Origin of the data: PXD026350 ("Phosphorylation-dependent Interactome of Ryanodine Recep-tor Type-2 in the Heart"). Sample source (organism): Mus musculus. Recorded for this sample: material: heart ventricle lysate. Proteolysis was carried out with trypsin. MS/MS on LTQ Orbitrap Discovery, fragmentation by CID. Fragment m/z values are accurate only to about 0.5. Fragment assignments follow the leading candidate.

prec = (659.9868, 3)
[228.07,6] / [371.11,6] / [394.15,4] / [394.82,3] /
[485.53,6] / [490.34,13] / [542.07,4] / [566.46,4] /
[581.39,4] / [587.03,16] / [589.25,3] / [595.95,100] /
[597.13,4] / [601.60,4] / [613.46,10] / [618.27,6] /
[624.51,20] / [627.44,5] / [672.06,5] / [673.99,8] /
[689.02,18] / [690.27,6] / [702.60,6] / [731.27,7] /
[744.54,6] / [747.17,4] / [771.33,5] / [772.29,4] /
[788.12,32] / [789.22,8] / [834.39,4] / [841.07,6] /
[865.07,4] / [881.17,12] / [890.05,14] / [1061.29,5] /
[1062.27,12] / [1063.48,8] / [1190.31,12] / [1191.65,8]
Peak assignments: 589.25 (y6); 490.34 (y9^2 +DM[Oxidation]Q); 1190.31 (y11 +PN); 595.95 (y11^2); 747.17 (y14^2 +GFV); 890.05 (y17^2 +VDA); 542.07 (b6); 689.02 (b7 +F); 788.12 (b8 +V); 587.03 (y11-NH3^2 or y11-H2O^2); 881.17 (y17-NH3^2 or y17-H2O^2); 789.22 (b8+i)
Sequence: [Carbamidomethyl]-AAVDAGFVPNDM[Oxidation]QVGQTGK
P(correct): 35%
Other possibilities: none